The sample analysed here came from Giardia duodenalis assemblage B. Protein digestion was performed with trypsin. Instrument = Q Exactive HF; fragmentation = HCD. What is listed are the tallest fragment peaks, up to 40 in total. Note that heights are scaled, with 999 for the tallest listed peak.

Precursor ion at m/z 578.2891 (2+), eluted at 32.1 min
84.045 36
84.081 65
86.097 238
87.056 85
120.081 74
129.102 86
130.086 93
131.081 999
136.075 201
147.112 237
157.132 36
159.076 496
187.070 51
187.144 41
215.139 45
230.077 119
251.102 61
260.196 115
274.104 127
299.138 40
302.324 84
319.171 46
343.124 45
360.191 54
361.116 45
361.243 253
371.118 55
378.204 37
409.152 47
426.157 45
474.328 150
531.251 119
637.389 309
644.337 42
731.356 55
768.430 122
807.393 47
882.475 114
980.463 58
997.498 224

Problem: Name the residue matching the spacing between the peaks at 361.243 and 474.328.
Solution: They sit 113.085 apart, and that matches leucine or isoleucine (L/I) (residue mass 113.084).

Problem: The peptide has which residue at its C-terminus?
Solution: That is lysine (K).

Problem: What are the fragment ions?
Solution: 84.081 (imm(K-NH3)) | 86.097 (imm(L/I)) | 87.056 (imm(N)) | 129.102 (y_1-H2O) | 130.086 (y_1-NH3) | 131.081 (a_2) | 136.075 (imm(Y)) | 147.112 (y_1) | 159.076 (b_2) | 187.070 (AD internal) | 187.144 (LT-CO internal) | 215.139 (LT internal) | 230.077 (DN internal) | 260.196 (y_2) | 274.104 (b_3) | 360.191 (YLT-H2O internal) | 361.116 (DNM internal) | 361.243 (y_3) | 371.118 (b_4-NH3) | 378.204 (YLT internal) | 409.152 (NMY internal) | 474.328 (y_4) | 637.389 (y_5) | 768.430 (y_6) | 882.475 (y_7) | 980.463 (y_8-NH3) | 997.498 (y_8)

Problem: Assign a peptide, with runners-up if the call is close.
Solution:
1. SADNMYLTIK	0.99

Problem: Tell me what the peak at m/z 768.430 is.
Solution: m/z: 768.430 | Ion: y_6 | Description: the last 6 residues (MYLTIK), charge 1+

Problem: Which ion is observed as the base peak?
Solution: Identity of m/z 131.081: a_2 - the first 2 residues (SA), charge 1+, minus CO.